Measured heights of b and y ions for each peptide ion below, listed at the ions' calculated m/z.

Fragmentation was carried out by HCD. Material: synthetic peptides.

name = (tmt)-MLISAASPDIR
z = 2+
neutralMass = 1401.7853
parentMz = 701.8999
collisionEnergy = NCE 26
MZ                  Relative intensity  assignment
-----------------------------------------------------------
175.119             5                   y1
288.203             100                 y2
361.211             8                   b1
474.295             8                   b2
500.283             2                   y4
587.379             10                  b3
658.352             2                   y6
674.411             4                   b4
729.389             3                   y7
745.448             4                   b5
903.517             12                  b7
929.505             7                   y9
1042.589            6                   y10
1115.597            68                  b9
1228.681            3                   b10
$$$$

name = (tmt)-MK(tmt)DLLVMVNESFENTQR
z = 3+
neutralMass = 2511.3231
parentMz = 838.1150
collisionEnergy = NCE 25
MZ                  Relative intensity  assignment
-----------------------------------------------------------
175.119             14                  y1
404.225             7                   y3
417.251             75                  b3 2+
473.793             24                  b4 2+
518.268             20                  y4
530.335             45                  b5 2+
579.870             100                 b6 2+
645.390             81                  b7 2+
647.311             10                  y5
694.924             70                  b8 2+
751.946             26                  b9 2+
794.379             16                  y6
816.467             32                  b10 2+
859.983             12                  b11 2+
881.411             32                  y7
1010.454            15                  y8
1124.497            36                  y9
1223.565            16                  y10
1354.606            12                  y11
$$$$

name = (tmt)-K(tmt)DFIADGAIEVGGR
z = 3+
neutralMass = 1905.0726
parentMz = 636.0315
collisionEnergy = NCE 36
MZ                  Relative intensity  assignment
-----------------------------------------------------------
175.119             23                  y1
232.140             2                   y2
289.162             6                   y3
294.218             3                   b1 2+
351.731             100                 b2 2+
388.230             24                  y4
425.265             34                  b3 2+
481.807             22                  b4 2+
517.273             6                   y5
517.326             7                   b5 2+
574.839             35                  b6 2+
587.428             2                   b1
603.350             23                  b7 2+
638.869             37                  b8 2+
695.411             11                  b9 2+
701.394             5                   y7
702.455             4                   b2
758.416             39                  y8
759.932             12                  b10 2+
849.523             2                   b3
866.488             4                   b13 2+
873.442             10                  y9
944.480             16                  y10
962.608             1                   b4
1057.564            4                   y11
1204.632            7                   y12
1319.659            1                   y13
$$$$

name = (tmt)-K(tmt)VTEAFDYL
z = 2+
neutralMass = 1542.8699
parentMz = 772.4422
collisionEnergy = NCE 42
MZ                  Relative intensity  assignment
-----------------------------------------------------------
132.102             4                   y1
295.165             12                  y2
458.797             100                 b4 2+
494.316             53                  b5 2+
567.850             15                  b6 2+
587.428             25                  b1
625.363             99                  b7 2+
686.497             8                   b2
706.895             1                   b8 2+
787.544             6                   b3
916.587             19                  b4
987.624             9                   b5
1134.692            2                   b6
1249.719            9                   b7
$$$$

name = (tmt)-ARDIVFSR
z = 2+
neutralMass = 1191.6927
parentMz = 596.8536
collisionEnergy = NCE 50
MZ                  Relative intensity  assignment
-----------------------------------------------------------
175.119             100                 y1
262.151             13                  y2
301.207             19                  b1
343.213             9                   b4 2+
392.748             2                   b5 2+
409.219             9                   y3
457.308             11                  b2
508.288             9                   y4
572.335             26                  b3
621.372             30                  y5
685.419             8                   b4
736.399             9                   y6
784.488             4                   b5
$$$$

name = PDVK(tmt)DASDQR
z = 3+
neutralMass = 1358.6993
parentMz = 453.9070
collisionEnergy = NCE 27
MZ                  Relative intensity  assignment
-----------------------------------------------------------
175.119             9                   y1
213.087             54                  b2
303.178             86                  y2
312.155             9                   b3
335.210             54                  b4 2+
392.724             46                  b5 2+
418.204             4                   y3
428.242             13                  b6 2+
505.237             42                  y4
524.783             55                  y7 2+
529.272             46                  b8 2+
574.317             64                  y8 2+
576.274             32                  y5
631.831             100                 y9 2+
691.301             28                  y6
$$$$

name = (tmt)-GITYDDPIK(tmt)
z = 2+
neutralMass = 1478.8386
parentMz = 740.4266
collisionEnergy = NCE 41
MZ                  Relative intensity  assignment
-----------------------------------------------------------
287.192             27                  b1
376.276             53                  y1
400.276             22                  b2
489.360             8                   y2
501.323             21                  b3
586.413             100                 y3
664.387             6                   b4
701.440             9                   y4
779.414             29                  b5
816.466             3                   y5
894.441             63                  b6
979.530             3                   y6
991.493             4                   b7
1080.578            3                   y7
1104.578            3                   b8
$$$$

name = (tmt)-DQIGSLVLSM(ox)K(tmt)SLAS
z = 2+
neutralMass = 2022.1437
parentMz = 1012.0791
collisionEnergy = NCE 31
MZ                  Relative intensity  assignment
-----------------------------------------------------------
345.197             63                  b1
473.256             53                  b2
586.340             69                  b3
643.361             24                  b4
730.393             29                  b5
734.461             20                  y5
823.981             23                  b11 2+
843.477             49                  b6
867.497             35                  b12 2+
881.496             7                   y6
924.039             63                  b13 2+
942.546             56                  b7
959.558             100                 b14 2+
968.528             26                  y7
1055.630            34                  b8
1081.612            19                  y8
1142.662            13                  b9
1180.681            9                   y9
1293.765            5                   y10
1437.818            9                   y12
$$$$

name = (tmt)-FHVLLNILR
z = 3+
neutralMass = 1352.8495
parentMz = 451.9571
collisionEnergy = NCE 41
MZ                  Relative intensity  assignment
-----------------------------------------------------------
175.119             30                  y1
257.652             22                  b2 2+
288.203             8                   y2
307.187             5                   b3 2+
363.729             1                   b4 2+
377.239             67                  b1
401.287             6                   y3
514.298             100                 b2
613.366             13                  b3
628.414             26                  y5
726.450             2                   b4
741.498             17                  y6
840.567             2                   y7
$$$$

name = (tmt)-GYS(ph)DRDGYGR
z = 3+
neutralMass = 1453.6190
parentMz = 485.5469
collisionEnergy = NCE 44
MZ                  Relative intensity  assignment
-----------------------------------------------------------
175.119             76                  y1
232.140             29                  y2
287.192             29                  b1
362.180             44                  y6 2+
395.204             14                  y3
419.694             7                   y7 2+
450.255             14                  b2
452.225             100                 y4
567.252             44                  y5
$$$$

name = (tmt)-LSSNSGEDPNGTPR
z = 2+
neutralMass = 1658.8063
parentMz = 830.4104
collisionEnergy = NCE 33
MZ                  Relative intensity  assignment
-----------------------------------------------------------
175.119             2                   y1
272.172             5                   y2
343.254             12                  b1
430.286             4                   b2
517.318             3                   b3
631.361             3                   b4
641.337             100                 y6
718.393             2                   b5
756.363             3                   y7
775.415             1                   b6
904.457             5                   b7
942.428             1                   y9
1019.484            48                  b8
1230.535            1                   y12
1317.567            3                   y13
$$$$

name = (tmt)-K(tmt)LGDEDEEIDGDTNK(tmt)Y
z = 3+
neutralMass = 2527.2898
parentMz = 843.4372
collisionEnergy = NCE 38
MZ                  Relative intensity  assignment
-----------------------------------------------------------
182.081             3                   y1
294.218             9                   b1 2+
350.760             6                   b2 2+
379.270             5                   b3 2+
436.784             75                  b4 2+
501.305             14                  b5 2+
539.339             18                  y2
558.819             100                 b6 2+
587.428             15                  b1
623.340             45                  b7 2+
653.382             16                  y3
687.861             64                  b8 2+
700.512             4                   b2
744.403             10                  b9 2+
754.430             30                  y4
757.534             1                   b3
801.917             23                  b10 2+
830.428             3                   b11 2+
869.457             6                   y5
872.561             10                  b4
887.941             10                  b12 2+
926.478             32                  y6
1001.603            3                   b5
1041.505            26                  y7
1116.630            10                  b6
1154.589            9                   y8
1245.673            5                   b7
1283.632            2                   y9
1374.715            6                   b8
1412.674            2                   y10
1602.826            2                   b10
$$$$

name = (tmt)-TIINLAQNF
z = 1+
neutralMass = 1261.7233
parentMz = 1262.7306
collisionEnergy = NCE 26
MZ                  Relative intensity  assignment
-----------------------------------------------------------
331.218             8                   b1
444.302             22                  b2
479.225             2                   y4
557.386             41                  b3
671.429             47                  b4
706.352             3                   y6
784.513             88                  b5
819.436             2                   y7
855.550             100                 b6
932.520             2                   y8
983.609             80                  b7
1097.652            59                  b8
$$$$